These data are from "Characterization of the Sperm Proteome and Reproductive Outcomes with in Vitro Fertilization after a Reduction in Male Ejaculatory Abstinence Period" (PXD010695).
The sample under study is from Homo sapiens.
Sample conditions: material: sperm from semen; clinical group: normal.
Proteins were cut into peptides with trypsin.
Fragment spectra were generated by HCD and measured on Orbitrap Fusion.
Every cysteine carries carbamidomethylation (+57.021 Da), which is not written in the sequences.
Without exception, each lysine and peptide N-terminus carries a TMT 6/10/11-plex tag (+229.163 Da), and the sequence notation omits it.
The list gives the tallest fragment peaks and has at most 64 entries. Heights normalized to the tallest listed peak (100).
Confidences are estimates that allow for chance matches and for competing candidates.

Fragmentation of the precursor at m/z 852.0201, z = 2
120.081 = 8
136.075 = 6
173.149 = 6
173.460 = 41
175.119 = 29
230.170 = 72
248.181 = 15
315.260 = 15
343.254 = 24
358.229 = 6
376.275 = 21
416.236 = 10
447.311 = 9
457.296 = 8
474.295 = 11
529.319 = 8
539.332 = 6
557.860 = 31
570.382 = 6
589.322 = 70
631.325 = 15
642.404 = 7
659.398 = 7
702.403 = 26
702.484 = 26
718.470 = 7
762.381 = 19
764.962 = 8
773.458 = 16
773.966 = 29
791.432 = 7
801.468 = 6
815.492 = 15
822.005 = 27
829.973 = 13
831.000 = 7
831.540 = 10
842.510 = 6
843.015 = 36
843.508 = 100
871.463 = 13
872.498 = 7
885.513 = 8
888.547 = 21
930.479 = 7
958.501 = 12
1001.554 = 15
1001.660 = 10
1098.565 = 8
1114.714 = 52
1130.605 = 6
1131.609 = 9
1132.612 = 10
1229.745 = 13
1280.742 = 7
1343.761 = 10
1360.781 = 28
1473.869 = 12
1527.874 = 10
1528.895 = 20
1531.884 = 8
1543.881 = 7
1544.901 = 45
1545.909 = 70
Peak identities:
175.119  y_1
230.170  intact tag
315.260  a_1
343.254  b_1
474.295  b_2
557.860  y_8^2+
589.322  b_3
702.403  b_4
702.484  y_4
764.962  b_10^2+
815.492  b_5
843.015  precursor-H2O^2+
843.508  precursor-NH3^2+
888.547  y_6
1001.554  b_7
1114.714  y_8
1229.745  y_9
1343.761  y_10-NH3
1360.781  y_10
Candidate: LMDLLGEGLKR (0.99)
Chemical formula: C70[13C]8H137N17[15N]2O20S
Matched intensity: 50%
Bond coverage: 7 of 10
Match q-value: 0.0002
Source protein: Arginine--tRNA ligase, cytoplasmic (RARS1, P54136)
Residues: 462-472
Neutral mass: 1702.026 Da